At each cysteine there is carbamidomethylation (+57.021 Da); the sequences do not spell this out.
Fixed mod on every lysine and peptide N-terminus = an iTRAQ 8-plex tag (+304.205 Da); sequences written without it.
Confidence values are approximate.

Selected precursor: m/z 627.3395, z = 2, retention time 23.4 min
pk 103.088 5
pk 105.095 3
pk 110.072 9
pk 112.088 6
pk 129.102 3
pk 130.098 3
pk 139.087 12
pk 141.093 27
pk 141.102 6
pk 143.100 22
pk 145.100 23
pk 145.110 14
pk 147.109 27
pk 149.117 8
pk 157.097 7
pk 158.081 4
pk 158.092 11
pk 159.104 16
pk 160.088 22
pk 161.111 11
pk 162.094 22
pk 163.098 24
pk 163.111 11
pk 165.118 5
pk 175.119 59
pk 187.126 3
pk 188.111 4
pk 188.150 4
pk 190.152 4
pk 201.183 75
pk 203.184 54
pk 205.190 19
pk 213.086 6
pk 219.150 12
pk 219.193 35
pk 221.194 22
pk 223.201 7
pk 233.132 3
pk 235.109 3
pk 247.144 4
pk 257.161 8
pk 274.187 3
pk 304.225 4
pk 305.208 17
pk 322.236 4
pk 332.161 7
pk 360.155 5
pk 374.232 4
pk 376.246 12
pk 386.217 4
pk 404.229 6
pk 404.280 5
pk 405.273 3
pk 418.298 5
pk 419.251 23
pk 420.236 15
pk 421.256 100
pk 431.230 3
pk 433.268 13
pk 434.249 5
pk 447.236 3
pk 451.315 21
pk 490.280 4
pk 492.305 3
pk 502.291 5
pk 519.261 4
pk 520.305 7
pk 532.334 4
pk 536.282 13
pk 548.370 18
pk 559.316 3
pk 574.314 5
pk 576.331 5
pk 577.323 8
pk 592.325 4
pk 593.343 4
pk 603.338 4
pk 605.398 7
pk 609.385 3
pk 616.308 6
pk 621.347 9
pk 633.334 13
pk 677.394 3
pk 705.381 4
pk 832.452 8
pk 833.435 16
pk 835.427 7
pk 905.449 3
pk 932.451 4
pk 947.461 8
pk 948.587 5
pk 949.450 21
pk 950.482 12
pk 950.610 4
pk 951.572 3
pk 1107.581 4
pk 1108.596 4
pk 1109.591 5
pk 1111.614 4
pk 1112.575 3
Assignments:
- 112.088: Imm-R-NH3
- 158.092: y1-NH3
- 175.119: y1
- 257.161: y2-NH3
- 274.187: y2
- 360.155: internal-PN[Deamidated]F
- 404.229: y3-NH3
- 419.251: b1
- 421.256: y3
- 492.305: a2
- 502.291: b2-H2O
- 519.261: y4-NH3
- 520.305: b2
- 536.282: y4
- 603.338: b3-H2O
- 616.308: y5-NH3
- 621.347: b3
- 633.334: y5
- 833.435: b5
- 835.427: y7
Putative IDs:
1. NTTPN[Deamidated]FVR | 99%
Mods: deamidation on N5; Precursor error: -5.9 ppm; Explained intensity: 27%; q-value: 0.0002; Protein match: Myosin-11 (MYH11, P35749); Position in protein: 670-677; Species: Homo sapiens; Observed mass: 1252.664 Da

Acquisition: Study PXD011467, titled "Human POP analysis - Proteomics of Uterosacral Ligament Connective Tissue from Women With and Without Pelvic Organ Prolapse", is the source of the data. This one is from Homo sapiens. Sample details: material: uterosacral ligament connective tissue. Proteins were proteolysed with trypsin. The peptides were measured on Q Exactive.